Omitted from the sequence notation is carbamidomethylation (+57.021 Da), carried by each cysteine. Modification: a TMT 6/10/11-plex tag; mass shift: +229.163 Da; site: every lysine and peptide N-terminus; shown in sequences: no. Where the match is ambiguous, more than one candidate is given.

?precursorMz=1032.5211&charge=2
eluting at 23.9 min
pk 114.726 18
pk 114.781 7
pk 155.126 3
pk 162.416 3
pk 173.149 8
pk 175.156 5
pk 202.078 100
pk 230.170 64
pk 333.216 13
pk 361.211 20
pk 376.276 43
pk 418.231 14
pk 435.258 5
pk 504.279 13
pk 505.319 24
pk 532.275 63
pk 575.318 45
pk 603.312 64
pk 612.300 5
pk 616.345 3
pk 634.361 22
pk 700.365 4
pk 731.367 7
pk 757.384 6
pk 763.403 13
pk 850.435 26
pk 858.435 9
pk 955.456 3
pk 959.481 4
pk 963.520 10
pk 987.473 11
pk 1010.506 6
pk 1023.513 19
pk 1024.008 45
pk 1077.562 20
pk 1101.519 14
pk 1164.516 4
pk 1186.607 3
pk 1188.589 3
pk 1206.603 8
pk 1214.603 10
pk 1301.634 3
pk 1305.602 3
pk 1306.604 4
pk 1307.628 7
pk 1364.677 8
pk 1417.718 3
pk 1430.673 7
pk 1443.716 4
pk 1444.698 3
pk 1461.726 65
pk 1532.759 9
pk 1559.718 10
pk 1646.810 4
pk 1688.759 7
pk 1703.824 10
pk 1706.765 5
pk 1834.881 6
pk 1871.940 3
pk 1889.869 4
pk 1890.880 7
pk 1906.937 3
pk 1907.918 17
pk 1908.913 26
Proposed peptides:
- MGNAPGTENLSEEEK (firm, 99%)
Molecular formula: C80[13C]8H144N20[15N]2O32S
Precursor error: +1.4 ppm
Intensity explained: 75%
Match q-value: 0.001
Order not shown by the fragments: none
Peak labels: 230.170 (cleaved tag), 333.216 (a1), 361.211 (b1), 376.276 (y1), 418.231 (b2), 504.279 (a3), 505.319 (y2), 532.275 (b3), 575.318 (a4), 603.312 (b4), 612.300 (internal PGTENL), 616.345 (y3-H2O), 634.361 (y3), 700.365 (b5), 731.367 (y11++), 757.384 (b6), 763.403 (y4), 850.435 (y5), 858.435 (b7), 959.481 (a8), 963.520 (y6), 987.473 (b8), 1023.513 (precursor-H2O++), 1024.008 (precursor-NH3++), 1077.562 (y7), 1101.519 (b9), 1186.607 (a10), 1188.589 (y8-H2O), 1206.603 (y8), 1214.603 (b10), 1301.634 (b11), 1364.677 (y10), 1430.673 (b12), 1443.716 (y11-H2O), 1444.698 (y11-NH3), 1461.726 (y11), 1532.759 (y12), 1559.718 (b13), 1646.810 (y13), 1688.759 (b14), 1703.824 (y14)

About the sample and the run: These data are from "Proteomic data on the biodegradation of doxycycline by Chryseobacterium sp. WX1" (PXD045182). The sample under study is from Chryseobacterium sp. P567. Cleavage enzyme: trypsin. The instrument was Orbitrap Exploris 480, and the fragmentation method was HCD.